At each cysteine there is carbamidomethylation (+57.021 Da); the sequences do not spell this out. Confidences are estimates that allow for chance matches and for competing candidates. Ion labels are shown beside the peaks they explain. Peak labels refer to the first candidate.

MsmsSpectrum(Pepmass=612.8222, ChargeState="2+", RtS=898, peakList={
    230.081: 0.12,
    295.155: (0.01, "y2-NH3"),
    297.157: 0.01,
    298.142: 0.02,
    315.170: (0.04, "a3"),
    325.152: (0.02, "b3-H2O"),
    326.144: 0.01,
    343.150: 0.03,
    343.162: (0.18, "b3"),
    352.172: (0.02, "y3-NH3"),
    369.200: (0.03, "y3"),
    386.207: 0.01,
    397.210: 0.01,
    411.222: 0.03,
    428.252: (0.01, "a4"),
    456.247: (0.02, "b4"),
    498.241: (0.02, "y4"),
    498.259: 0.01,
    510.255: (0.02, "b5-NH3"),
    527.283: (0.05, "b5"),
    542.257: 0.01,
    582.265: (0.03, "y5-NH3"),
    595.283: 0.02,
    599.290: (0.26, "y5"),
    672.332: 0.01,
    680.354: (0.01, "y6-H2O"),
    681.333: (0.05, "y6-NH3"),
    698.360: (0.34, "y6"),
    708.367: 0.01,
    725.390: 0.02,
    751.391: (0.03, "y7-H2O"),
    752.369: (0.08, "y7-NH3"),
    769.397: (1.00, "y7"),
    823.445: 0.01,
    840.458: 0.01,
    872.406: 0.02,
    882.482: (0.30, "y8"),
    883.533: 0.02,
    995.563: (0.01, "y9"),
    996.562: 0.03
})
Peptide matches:
* DNLIAVTEGHR 99%
Modifications: none
Elemental formula: C51H85N17O18
Theoretical neutral mass: 1223.6258 Da
Mass error: +3.3 ppm
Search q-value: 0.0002
Residues whose order the peaks leave open: D1-N2, G9-R11

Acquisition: Cleaved with trypsin. MS/MS acquired on timsTOF Pro.